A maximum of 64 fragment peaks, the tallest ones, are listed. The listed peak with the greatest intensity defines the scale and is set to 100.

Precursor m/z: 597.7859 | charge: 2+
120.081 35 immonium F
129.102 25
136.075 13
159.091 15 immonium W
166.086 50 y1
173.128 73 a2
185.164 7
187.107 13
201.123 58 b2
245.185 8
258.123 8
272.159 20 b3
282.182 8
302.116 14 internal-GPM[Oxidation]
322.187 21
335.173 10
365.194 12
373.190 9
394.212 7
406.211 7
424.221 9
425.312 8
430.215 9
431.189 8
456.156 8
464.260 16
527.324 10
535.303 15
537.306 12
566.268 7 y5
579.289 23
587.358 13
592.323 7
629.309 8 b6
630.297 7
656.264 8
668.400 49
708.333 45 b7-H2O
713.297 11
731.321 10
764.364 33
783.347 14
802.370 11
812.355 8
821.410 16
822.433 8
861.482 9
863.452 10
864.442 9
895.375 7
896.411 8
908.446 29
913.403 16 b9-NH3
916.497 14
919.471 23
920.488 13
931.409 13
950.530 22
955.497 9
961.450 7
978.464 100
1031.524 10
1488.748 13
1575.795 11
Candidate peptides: {"TVAWNGPM[Oxidation]GVF": "45%"}
Observed mass: 1193.557 Da

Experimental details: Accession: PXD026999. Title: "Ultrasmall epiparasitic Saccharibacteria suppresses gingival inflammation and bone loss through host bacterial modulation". The sample analysed here came from Schaalia odontolytica. The study asks how association with the ultrasmall epibiont Saccharibacteria (TM7) changes its host bacterium Schaalia odontolytica XH001 and its ability to induce periodontal inflammation. Cell wall proteomes of XH001 cultures with and without the TM7 epibiont (5 biological replicates each) were compared by nanoLC-MS/MS. Experimental condition: material: cell wall; medium: brain heart infusion (BHI) broth; time: 24 h growth; extract: mutanolysin-released cell wall proteins. The proteins were cleaved with trypsin. Source instrument: Orbitrap Fusion.